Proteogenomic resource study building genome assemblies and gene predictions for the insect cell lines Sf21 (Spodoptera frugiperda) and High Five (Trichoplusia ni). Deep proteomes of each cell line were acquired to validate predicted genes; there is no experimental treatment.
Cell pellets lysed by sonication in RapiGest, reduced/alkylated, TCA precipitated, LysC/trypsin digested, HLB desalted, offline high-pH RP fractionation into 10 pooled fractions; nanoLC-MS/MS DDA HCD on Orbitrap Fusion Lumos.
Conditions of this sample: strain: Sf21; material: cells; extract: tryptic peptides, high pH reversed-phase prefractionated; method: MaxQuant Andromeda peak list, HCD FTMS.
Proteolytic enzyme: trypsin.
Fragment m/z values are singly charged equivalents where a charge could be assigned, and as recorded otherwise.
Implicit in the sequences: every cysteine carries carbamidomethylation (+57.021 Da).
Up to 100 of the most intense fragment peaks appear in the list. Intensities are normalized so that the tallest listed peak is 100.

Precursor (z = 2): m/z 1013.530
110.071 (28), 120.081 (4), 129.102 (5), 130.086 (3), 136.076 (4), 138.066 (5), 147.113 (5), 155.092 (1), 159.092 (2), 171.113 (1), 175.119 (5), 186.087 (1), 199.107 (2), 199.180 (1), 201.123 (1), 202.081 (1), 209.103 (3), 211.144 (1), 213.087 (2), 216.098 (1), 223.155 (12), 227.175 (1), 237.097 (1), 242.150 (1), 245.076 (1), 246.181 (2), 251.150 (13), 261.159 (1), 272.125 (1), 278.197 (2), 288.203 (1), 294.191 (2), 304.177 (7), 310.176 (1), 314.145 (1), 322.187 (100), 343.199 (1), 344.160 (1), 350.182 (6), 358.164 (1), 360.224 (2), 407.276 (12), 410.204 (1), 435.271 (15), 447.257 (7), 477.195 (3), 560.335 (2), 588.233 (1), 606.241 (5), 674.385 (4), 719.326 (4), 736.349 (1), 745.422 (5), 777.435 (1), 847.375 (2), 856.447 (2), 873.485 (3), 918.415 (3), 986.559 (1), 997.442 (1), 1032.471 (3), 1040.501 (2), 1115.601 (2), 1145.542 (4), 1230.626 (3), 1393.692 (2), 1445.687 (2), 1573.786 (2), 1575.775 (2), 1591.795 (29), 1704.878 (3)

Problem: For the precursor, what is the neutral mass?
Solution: Mass (neutral) 2025.045 Da, computed as (m/z − 1.00728) × 2.

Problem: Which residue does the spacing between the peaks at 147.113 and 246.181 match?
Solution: It works out to 99.068, which fits valine (V) (residue mass 99.068).

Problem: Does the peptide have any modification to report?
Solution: None to report.

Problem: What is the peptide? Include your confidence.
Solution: LAHLPTYDEIQANISNVK (0.99)

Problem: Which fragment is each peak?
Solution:
imm H	110.071
y(1)-H2O	129.102
y(1)-NH3	130.086
imm Y	136.076
y(1)	147.113
internal PT-CO	171.113
internal AN	186.087
internal PT	199.107
internal IS	201.123
internal SN	202.081
internal AH	209.103
internal LP	211.144
internal HL-CO	223.155
internal IQ	242.150
internal DE	245.076
y(2)	246.181
internal HL	251.150
a(3)	294.191
b(3)-H2O	304.177
internal QAN	314.145
b(3)	322.187
y(3)-NH3	343.199
y(3)	360.224
a(4)	407.276
b(4)	435.271
y(4)	447.257
internal PTYD	477.195
y(5)	560.335
internal PTYDE	606.241
y(6)	674.385
internal PTYDEI	719.326
y(7)	745.422
y(8)-NH3	856.447
y(8)	873.485
y(9)	986.559
b(9)	1040.501
y(10)	1115.601
y(11)	1230.626
y(12)	1393.692
y(14)-H2O	1573.786
y(14)	1591.795
y(15)	1704.878